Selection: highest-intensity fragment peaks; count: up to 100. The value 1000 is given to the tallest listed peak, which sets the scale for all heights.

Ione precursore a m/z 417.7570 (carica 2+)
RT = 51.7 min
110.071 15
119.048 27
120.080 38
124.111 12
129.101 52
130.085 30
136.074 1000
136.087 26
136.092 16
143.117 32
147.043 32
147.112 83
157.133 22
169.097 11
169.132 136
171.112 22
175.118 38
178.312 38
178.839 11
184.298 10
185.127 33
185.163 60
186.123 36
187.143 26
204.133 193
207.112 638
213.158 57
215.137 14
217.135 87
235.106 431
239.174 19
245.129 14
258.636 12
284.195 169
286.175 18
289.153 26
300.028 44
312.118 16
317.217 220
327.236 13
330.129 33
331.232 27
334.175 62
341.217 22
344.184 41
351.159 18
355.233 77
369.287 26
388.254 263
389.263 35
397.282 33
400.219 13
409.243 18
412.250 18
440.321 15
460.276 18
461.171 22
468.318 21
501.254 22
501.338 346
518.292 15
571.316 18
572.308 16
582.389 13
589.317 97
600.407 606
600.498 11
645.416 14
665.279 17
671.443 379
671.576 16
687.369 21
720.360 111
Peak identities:
147.11 y1 +K
204.13 y2 +G
317.22 y3 +L
388.25 y4 +A
501.34 y5 +L
600.41 y6 +V
671.44 y7 +A
235.11 b2 +YA
334.18 b3 +V
518.29 b5 +LA
129.10 y1-H2O
130.09 y1-NH3
186.12 y2-H2O
207.11 a2
409.24 precursor-NH3(2+)
143.12 internal AV-CO
157.13 internal LA-CO
171.11 internal AV
185.13 internal LA
185.16 internal VL-CO
213.16 internal VL
284.20 internal AVL
355.23 internal AVLA
397.28 internal VLAL
136.07 Imm-Y
Peptide: YAVLALGK
Match probability: 50%
Could also be: YAVIALGK - 50%
Leucine and isoleucine cannot be told apart here.
Measured neutral mass: 833.499 Da

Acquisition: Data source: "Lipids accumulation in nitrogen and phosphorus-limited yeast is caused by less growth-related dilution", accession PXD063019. Organisms in this study: Yarrowia lipolytica and Rhodotorula toruloides. Experimental condition: strain: IFO0880; material: cells; method: label-free data-dependent acquisition, Orbitrap Fusion Lumos. Digestion enzyme: trypsin. The experiment used HCD for fragmentation.